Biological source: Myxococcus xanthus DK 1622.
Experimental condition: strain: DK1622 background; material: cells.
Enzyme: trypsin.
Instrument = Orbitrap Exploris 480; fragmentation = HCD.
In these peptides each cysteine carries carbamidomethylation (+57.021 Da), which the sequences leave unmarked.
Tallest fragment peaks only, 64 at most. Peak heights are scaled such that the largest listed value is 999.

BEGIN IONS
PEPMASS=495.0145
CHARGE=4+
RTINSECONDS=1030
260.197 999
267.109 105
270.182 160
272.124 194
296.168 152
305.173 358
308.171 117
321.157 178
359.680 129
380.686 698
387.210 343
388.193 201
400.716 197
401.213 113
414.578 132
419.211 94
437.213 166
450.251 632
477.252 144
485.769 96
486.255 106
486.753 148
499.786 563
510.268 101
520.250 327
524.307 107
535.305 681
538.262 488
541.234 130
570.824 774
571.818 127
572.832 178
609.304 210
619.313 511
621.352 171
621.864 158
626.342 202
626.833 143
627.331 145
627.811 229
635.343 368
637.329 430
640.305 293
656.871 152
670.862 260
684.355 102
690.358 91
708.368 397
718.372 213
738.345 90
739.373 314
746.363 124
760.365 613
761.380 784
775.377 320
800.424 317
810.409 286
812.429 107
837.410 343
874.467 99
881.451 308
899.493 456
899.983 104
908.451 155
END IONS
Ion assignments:
y2	260.20
y7	800.42
y7++	400.72
y8	899.49
y8++	450.25
y9++	499.79
y10++	535.31
y11++	570.82
y12++	635.34
y13++	670.86
b3	308.17
b4	437.21
b5	538.26
b6	637.33
b7	708.37
b8	837.41
b8++	419.21
b9	908.45
y12-H2O++	626.34
y12-NH3++	626.83
b5-H2O	520.25
b6-H2O	619.31
b7-H2O	690.36
a5	510.27
int. HE	267.11
int. AVV	270.18
int. AEA	272.12
y12-NH3++ 13C	627.33
Top candidate: VAHETVAEAAVVGRPDDLK - very strong
Mass error: -1.9 ppm; Explained intensity: 54%; From protein: Acetyl-coenzyme A synthetase (acsA, Q1D984); Position in protein: 550-568; Residues whose order the peaks leave open: V1-H3, G13-D17, L18-K19